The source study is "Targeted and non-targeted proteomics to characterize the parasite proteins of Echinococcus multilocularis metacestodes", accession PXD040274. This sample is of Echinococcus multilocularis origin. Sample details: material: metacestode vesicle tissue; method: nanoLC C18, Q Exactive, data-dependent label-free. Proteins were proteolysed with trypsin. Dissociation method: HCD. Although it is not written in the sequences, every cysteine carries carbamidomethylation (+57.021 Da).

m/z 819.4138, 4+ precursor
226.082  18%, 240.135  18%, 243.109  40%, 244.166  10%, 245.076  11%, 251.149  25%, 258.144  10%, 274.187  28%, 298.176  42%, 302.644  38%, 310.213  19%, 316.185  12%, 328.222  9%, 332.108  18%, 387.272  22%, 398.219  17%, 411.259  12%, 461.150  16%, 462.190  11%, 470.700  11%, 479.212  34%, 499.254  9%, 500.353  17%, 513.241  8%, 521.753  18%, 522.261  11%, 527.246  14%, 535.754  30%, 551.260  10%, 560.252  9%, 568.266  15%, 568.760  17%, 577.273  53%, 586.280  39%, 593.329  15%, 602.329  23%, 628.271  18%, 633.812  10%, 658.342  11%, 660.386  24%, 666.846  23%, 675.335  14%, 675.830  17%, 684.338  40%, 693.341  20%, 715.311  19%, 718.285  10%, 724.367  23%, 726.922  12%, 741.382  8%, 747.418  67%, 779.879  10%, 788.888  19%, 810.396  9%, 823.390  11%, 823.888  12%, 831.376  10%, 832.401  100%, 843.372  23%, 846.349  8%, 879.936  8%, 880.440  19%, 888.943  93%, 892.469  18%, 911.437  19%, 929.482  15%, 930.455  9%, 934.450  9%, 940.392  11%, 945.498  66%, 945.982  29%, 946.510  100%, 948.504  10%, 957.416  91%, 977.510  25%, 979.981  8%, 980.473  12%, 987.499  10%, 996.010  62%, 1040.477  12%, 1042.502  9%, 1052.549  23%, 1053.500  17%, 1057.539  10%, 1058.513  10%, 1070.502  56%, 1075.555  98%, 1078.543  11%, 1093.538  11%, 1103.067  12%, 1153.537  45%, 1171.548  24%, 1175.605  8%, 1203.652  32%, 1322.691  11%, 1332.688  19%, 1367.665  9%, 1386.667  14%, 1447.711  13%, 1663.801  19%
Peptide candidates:
  NQTFHSGANITITLISEDEKEQASCLIVR, confident, 99%
Mods: only the fixed ones | Molecular formula: C139H228N40O49S | Calculated mass: 3273.6300 Da | Intensity explained: 73% | Source protein: Lamin (EmuJ_000973400, A0A068YFE8)
Labelled peaks: b2-17 226.08 | internal EK-18 240.14 | b2 243.11 | internal ED 245.08 | internal EK 258.14 | y2 274.19 | internal TIT-18 298.18 | internal ITI-18 310.21 | internal TIT 316.19 | internal ITI 328.22 | internal SED 332.11 | y3 387.27 | internal SEDE 461.15 | b9-17^2 470.70 | b9^2 479.21 | y4 500.35 | b10-17^2 527.25 | b10^2 535.75 | b11-18^2 577.27 | b11^2 586.28 | y10-18^2 593.33 | y10^2 602.33 | b12-18^2 633.81 | y11-17^2 658.34 | y5 660.39 | y11^2 666.85 | b13-18^2 684.34 | b13^2 693.34 | b6 715.31 | y12^2 724.37 | y6 747.42 | y13-18^2 779.88 | y13^2 788.89 | y14-18^2 823.39 | y14-17^2 823.89 | y14^2 832.40 | b8 843.37 | y15-18^2 879.94 | y15-17^2 880.44 | y15^2 888.94 | y8-17 929.48 | b9-17 940.39 | y8 946.51 | b9 957.42 | y17-17^2 987.50 | y17^2 996.01 | a10 1042.50 | y18^2 1052.55 | y9-18 1057.54 | b10 1070.50 | y9 1075.56 | y19^2 1103.07 | b11-18 1153.54 | b11 1171.55 | y10 1203.65 | y11 1332.69 | b13-18 1367.67 | y12 1447.71 | y14 1663.80